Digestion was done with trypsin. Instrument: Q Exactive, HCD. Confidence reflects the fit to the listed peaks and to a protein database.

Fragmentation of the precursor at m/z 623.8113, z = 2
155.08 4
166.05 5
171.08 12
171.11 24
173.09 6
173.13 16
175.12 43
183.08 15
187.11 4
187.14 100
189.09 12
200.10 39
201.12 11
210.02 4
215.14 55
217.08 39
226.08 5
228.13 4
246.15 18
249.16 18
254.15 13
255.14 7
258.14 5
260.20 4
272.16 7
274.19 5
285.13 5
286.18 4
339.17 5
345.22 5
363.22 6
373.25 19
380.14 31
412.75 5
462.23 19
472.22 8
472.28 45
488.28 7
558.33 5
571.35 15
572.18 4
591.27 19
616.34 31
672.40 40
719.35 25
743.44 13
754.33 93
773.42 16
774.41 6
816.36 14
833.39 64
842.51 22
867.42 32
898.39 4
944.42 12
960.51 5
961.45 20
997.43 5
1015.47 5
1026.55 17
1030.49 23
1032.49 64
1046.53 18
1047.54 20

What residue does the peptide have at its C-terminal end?
It is arginine (R).

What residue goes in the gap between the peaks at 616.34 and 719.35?
The distance between the peaks is 103.01, which fits the residue mass of cysteine (C), 103.01.

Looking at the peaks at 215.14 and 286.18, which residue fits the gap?
Taking the difference yields 71.04, in agreement with alanine (A), residue mass 71.04.

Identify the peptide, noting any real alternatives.
TLAQNCGADVVR
Certainty: secure
Competing matches: none

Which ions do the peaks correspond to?
175.12 = y(1) | 274.19 = y(2) | 373.25 = y(3) | 488.28 = y(4) | 616.34 = y(6) | 719.35 = y(7) | 833.39 = y(8) | 961.45 = y(9) | 1032.49 = y(10) | 215.14 = b(2) | 286.18 = b(3) | 816.36 = y(8)-NH3 | 944.42 = y(9)-NH3 | 472.22 = y(9)-H2O++ | 1015.47 = y(10)-NH3 | 187.14 = a(2)